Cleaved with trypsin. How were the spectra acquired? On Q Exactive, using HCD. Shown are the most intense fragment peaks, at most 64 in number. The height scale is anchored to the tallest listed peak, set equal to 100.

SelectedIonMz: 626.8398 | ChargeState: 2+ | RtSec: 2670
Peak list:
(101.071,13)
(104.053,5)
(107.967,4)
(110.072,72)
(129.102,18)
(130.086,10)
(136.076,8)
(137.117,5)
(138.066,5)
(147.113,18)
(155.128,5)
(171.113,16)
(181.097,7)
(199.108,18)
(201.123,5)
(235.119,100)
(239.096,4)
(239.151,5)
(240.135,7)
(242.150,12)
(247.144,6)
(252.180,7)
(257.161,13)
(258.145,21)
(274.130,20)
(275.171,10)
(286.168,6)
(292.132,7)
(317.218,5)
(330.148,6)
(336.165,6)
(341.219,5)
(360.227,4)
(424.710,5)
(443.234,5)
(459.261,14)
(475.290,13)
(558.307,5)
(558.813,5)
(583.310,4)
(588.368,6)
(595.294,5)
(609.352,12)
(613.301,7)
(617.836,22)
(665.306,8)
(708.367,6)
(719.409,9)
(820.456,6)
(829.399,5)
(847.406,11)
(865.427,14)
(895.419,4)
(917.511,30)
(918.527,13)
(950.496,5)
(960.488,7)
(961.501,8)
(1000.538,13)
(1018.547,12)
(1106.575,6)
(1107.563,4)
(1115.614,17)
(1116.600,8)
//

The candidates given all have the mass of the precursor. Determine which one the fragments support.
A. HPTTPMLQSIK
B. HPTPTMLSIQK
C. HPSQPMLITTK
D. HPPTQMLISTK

B, which is HPTPTMLSIQK. Per candidate, the matched b and y ions number 13 for A, 16 for B, 7 for C and 7 for D.

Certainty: 0.99
Peak labels: 101.07 = immonium Q | 104.05 = immonium M | 110.07 = immonium H | 129.10 = y(1)-18 | 130.09 = y(1)-17 | 147.11 = y(1) | 171.11 = int(PT-28) | 181.10 = int(PT-18) | 199.11 = int(PT) | 201.12 = int(LS) | 235.12 = b(2) | 242.15 = int(IQ) | 257.16 = y(2)-18 | 258.15 = y(2)-17 | 275.17 = y(2) | 330.15 = int(PTM) | 336.17 = b(3) | 443.23 = int(PTML) | 459.26 = y(8)(2+) | 475.29 = y(4) | 558.31 = y(10)(2+) | 558.81 = y(10)(2+) iso1 | 588.37 = y(5) | 617.84 = prec-18(2+) | 665.31 = b(6) | 719.41 = y(6) | 820.46 = y(7) | 847.41 = b(8)-18 | 865.43 = b(8) | 917.51 = y(8) | 960.49 = b(9)-18 | 1000.54 = y(9)-18 | 1018.55 = y(9) | 1106.58 = b(10) | 1115.61 = y(10)